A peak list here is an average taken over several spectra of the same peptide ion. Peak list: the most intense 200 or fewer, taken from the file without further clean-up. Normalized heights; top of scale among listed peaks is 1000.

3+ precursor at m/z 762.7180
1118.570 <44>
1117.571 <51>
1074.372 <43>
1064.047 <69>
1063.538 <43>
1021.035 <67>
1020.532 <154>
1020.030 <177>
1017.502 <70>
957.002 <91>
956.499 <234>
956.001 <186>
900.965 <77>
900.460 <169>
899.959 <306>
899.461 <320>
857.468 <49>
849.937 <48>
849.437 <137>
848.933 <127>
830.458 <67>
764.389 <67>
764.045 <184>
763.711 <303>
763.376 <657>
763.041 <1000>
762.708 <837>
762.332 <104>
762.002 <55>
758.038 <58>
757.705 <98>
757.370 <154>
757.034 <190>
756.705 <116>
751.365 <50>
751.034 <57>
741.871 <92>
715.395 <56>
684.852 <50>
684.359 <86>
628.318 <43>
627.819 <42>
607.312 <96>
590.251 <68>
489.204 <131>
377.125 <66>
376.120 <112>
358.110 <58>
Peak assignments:
763.041 → parent³⁺ isotope
762.708 → parent³⁺
763.376 → parent³⁺ 2nd isotope
899.461 → y16²⁺
899.959 → y16²⁺ isotope
763.711 → parent³⁺ 3rd isotope
956.499 → y17²⁺ isotope
757.034 → parent-NH3³⁺
956.001 → y17²⁺
1020.030 → y18²⁺
900.460 → y16²⁺ 2nd isotope
757.370 → parent-NH3³⁺ isotope
1020.532 → y18²⁺ isotope
849.437 → y15²⁺ isotope
489.204 → b4
848.933 → y15²⁺
756.705 → parent-H2O³⁺
376.120 → b3
757.705 → parent-NH3³⁺ 2nd isotope
741.871 → y13²⁺
957.002 → y17²⁺ 2nd isotope
684.359 → y12²⁺
900.965 → y16²⁺ 3rd isotope
1064.047 → y19²⁺ isotope
590.251 → b5
1021.035 → y18²⁺ 2nd isotope
830.458 → y7
758.038 → parent-NH3³⁺ 3rd isotope
358.110 → b3-H2O
1117.571 → y10
684.852 → y12²⁺ isotope
849.937 → y15²⁺ 2nd isotope
1118.570 → y10 isotope
628.318 → y11²⁺ isotope
1063.538 → y19²⁺
627.819 → y11²⁺
Top candidate: C[+57.0215]SQLTTLDLHGTEITNDVLR (99%)
Elemental formula: C95H160N28O35S; Matched intensity: 88%; Stretches of unproven order: T6-L7, G11-E13, I14-R20

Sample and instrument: Sample source (organism): Zea mays. Fragmentation was done with CID.